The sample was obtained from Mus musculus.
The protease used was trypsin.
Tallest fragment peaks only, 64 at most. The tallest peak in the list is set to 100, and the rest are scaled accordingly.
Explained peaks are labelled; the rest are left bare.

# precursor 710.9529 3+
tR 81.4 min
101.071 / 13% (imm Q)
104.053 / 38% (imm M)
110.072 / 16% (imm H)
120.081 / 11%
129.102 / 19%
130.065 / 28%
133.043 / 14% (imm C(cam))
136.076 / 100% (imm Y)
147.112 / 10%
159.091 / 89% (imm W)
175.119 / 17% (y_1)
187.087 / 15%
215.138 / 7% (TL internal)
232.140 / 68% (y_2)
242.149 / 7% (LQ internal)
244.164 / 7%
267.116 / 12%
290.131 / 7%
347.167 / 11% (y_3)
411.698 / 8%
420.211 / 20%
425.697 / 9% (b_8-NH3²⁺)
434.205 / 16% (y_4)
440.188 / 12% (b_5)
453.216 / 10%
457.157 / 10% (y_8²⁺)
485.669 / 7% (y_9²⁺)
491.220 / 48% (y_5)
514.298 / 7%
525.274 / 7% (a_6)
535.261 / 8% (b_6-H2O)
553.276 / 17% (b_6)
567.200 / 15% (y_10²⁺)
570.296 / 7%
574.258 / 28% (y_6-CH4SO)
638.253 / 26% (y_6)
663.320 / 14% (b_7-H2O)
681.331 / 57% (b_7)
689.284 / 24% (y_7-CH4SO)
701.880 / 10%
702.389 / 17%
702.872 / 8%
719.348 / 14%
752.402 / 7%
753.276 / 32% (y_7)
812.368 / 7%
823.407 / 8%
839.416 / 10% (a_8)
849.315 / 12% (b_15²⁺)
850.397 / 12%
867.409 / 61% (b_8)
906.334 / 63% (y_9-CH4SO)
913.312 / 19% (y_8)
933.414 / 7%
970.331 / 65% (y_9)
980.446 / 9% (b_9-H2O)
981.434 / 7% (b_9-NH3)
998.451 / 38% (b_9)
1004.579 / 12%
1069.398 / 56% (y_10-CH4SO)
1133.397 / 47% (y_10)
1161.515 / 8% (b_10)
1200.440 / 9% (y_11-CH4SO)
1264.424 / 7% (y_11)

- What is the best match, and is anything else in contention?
  GGSHTLQWMYGC[+57.0215]DM[+15.9949]GSDGR, 99%

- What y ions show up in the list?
  y1, y2, y3, y4, y5, y6, y7, y8, y9, y10 and y11.

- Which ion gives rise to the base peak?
  m/z 136.076 is imm Y: the immonium ion of tyrosine.